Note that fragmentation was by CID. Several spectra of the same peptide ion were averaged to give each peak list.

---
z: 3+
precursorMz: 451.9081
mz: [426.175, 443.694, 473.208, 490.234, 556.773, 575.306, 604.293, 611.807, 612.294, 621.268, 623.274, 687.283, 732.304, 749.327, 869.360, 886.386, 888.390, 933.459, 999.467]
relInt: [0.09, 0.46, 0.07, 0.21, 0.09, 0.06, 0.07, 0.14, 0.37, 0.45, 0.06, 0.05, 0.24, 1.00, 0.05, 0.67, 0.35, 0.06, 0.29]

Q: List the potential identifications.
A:
* LQIIHQMWER (secure)

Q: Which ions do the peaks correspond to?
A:
y6²⁺ 443.694
y3-NH3 473.208
y3 490.234
y8²⁺ 556.773
y9-H2O²⁺ 611.807
y9-NH3²⁺ 612.294
y4 621.268
y5-NH3 732.304
y5 749.327
y6-NH3 869.360
y6 886.386
y7 999.467

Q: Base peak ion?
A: Ion: y5. m/z: 749.327. Corresponds to the last 5 residues (QMWER), charge 1+.